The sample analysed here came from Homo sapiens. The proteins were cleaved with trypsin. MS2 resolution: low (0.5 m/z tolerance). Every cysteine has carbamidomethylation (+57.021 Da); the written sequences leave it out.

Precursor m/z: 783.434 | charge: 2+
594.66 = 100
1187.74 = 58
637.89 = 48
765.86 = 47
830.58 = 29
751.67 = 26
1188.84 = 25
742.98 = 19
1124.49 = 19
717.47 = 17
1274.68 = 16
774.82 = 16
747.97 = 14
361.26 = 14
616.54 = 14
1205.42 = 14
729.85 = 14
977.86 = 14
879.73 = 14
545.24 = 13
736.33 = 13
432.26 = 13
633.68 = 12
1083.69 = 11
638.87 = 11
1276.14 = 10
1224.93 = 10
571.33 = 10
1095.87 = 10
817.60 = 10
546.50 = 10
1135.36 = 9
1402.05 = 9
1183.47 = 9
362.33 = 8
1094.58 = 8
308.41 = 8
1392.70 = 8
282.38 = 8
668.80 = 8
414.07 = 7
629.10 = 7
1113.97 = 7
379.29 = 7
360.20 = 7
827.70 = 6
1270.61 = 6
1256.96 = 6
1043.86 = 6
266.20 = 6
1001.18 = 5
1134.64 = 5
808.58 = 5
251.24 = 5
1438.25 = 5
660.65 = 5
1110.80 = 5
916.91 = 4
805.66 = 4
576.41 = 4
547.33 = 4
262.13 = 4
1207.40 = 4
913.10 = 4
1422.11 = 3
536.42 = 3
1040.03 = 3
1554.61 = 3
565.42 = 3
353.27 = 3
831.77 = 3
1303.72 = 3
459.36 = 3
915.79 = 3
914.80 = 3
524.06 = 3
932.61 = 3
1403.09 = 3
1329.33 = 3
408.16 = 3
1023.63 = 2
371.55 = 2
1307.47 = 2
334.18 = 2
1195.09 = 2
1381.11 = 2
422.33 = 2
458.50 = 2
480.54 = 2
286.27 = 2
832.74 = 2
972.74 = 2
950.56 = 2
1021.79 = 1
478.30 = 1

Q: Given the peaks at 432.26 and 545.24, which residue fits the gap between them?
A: Gap 112.98: leucine or isoleucine (L/I), residue mass 113.08.

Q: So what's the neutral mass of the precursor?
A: It is 1564.853 Da, since (m/z − 1.00728) × 2 gives that value.

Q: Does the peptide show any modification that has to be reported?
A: Yes, record oxidation on M7.

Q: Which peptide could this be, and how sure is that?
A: AGYSPIM[+15.9949]LTALATLK (0.99)

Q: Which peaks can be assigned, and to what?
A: 361.26 [y3] | 432.26 [y4] | 545.24 [y5] | 616.54 [y6] | 717.47 [y7] | 830.58 [y8] | 1187.74 [y11] | 594.66 [y11 2+] | 1274.68 [y12] | 637.89 [y12 2+] | 747.97 [y14 2+] | 379.29 [b4] | 736.33 [b7] | 950.56 [b9] | 1134.64 [b11] | 571.33 [b6-H2O] | 932.61 [b9-H2O] | 831.77 [y8 M+1] | 1188.84 [y11 M+1]